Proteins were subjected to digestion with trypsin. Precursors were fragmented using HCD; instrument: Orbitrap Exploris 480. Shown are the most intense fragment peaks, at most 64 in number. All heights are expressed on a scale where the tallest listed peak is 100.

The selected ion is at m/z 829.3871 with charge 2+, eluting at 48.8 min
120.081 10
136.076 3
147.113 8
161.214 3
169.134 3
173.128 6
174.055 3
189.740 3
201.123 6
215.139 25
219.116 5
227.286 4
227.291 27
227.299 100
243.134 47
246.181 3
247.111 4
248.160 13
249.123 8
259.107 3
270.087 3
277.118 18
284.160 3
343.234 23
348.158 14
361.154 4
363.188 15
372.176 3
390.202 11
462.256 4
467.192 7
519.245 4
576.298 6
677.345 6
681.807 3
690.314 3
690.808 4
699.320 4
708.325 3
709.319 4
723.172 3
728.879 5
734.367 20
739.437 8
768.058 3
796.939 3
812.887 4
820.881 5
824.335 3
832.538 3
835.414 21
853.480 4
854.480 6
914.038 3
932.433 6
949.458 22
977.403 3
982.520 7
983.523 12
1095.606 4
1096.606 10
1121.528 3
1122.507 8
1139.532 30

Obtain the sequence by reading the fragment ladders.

Neutral precursor mass: 1656.760 Da, from m/z 829.3871 at charge 2+.

y ladder as read from the C-terminus, with water plus a proton (19.018) as the base:
y1 147.113: +128.095 = K
y2 248.160: +101.047 = T
y3 363.188: +115.028 = D
y4 462.256: +99.068 = V
y5 576.298: +114.042 = N
y6 677.345: +101.047 = T
y7 734.367: +57.022 = G
y8 835.414: +101.047 = T
y9 949.458: +114.044 = N
y10 1139.532: +190.074 = W(+3.99)
Step from the final y ion to the whole peptide (MH+): 518.23 = a gap of unknown composition

Starting from a proton (1.007), the b series reads from the N-terminus:
b2 243.134: +242.127 = a gap that fits E + L/I, or K + N (order open)
b3 390.202: +147.068 = F
b4 519.245: +129.043 = E
b5 709.319: +190.074 = W(+3.99)

So far the sequence reads [gap 242.127]FEW(kyn)NTGTNVDTK, with masses in place of the unread parts.

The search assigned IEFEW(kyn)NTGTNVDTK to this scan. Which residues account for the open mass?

242.127: IE, 242.127 by calculation
The peptide's calculated mass is 1656.763 Da.

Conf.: very likely, 90%
Ions assigned:
* 147.113 = y(1) +K
* 248.160 = y(2) +T
* 363.188 = y(3) +D
* 462.256 = y(4) +V
* 576.298 = y(5) +N
* 677.345 = y(6) +T
* 734.367 = y(7) +G
* 835.414 = y(8) +T
* 949.458 = y(9) +N
* 1139.532 = y(10) +W(kyn)
* 708.325 = y(12)^2+ +FE
* 243.134 = b(2) +IE
* 390.202 = b(3) +F
* 519.245 = b(4) +E
* 709.319 = b(5) +W(kyn)
* 932.433 = y(9)-NH3
* 1121.528 = y(10)-H2O
* 1122.507 = y(10)-NH3
* 699.320 = y(12)-H2O^2+
* 215.139 = a(2)
* 820.881 = precursor-NH3^2+
* 249.123 = int EF-CO
* 259.107 = int EF-H2O
* 277.118 = int EF
* 467.192 = int FEW(kyn)
* 120.081 = immonium F